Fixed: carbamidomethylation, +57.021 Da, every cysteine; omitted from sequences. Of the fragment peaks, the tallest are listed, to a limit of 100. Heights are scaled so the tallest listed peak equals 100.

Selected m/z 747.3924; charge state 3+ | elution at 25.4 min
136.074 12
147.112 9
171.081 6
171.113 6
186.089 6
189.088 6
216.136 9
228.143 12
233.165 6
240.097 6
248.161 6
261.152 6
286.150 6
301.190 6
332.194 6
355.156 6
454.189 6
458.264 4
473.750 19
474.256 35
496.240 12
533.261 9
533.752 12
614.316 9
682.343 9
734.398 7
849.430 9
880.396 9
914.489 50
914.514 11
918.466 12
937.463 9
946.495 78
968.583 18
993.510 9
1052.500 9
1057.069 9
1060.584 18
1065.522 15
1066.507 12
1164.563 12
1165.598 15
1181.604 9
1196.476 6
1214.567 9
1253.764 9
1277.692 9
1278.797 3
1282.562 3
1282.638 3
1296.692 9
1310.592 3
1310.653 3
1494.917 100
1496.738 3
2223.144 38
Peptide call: QQQQLRDQGVLPDFLPETK - 90%
PTMs: none
Precursor error: -1.9 ppm
Cleavages seen: 7 of 18
Interpreted peaks:
147.11  y1
240.10  b2-NH3
248.16  y2
473.75  y8++
474.26  y4
533.26  b9-NH3++
734.40  y6
849.43  y7
946.50  y8
1065.52  b9-NH3
1164.56  b10-NH3
1181.60  b10

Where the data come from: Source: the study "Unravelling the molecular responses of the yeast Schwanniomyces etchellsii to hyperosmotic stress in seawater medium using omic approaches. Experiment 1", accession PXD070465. Recorded for this sample: organism: Schwanniomyces etchellsii; strain: CECT 11406; material: yeast cells. Protease for the digest: trypsin. The instrument was TripleTOF 6600+.